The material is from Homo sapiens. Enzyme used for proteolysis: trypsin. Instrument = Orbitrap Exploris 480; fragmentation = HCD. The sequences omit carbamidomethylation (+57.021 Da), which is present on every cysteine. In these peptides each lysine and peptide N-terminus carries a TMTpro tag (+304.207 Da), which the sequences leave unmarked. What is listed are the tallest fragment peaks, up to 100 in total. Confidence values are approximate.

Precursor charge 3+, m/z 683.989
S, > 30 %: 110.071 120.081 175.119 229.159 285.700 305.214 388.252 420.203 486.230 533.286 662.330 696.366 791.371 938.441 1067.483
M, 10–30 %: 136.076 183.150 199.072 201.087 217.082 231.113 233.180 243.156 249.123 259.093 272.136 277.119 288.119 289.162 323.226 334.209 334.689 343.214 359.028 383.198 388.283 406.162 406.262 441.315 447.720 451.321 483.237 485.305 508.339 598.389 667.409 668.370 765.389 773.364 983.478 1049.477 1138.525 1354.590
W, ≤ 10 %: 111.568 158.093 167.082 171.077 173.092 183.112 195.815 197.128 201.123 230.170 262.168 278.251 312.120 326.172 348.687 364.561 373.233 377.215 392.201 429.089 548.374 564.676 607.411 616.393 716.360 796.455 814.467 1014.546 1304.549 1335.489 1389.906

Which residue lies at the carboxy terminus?
R = arginine.

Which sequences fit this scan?
T[+79.9663]PLSEAEFEEIMNR
How sure: near certain, 99%
Other possibilities: -

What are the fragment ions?
Imm-F: 120.081
y6: 791.371
y5: 662.330
y7: 938.441
b3: 696.366
y1: 175.119
b1: 486.230
y4: 533.286
y8: 1067.483
cleaved tag: 305.214
y3: 420.203
internal SE: 217.082
y2: 289.162
b4-H2O: 765.389
b3-H3PO4: 598.389
b2-H3PO4: 485.305
internal EA: 201.087
a3: 668.370
internal SE-H2O: 199.072
y2-NH3: 272.136
internal EF-CO: 249.123
y6-H2O: 773.364
y9: 1138.525
internal EE: 259.093
internal SEA: 288.119
y11: 1354.590
b6: 983.478
internal EFE: 406.162
internal EF: 277.119
y8-H2O: 1049.477
b5-H3PO4: 814.467
internal EA-CO: 173.092
internal LS: 201.123
b7-H3PO4: 1014.546
internal LS-H2O: 183.112
y1-NH3: 158.093

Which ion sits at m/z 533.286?
The signal at m/z 533.286 is annotated y4: the last 4 residues (IMNR), charge 1+.

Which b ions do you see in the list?
b1, b3 and b6.

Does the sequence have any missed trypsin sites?
The peptide contains none.

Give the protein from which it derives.
Cleavage and polyadenylation specificity factor subunit 6 (CPSF6, Q16630), residues 407 to 420.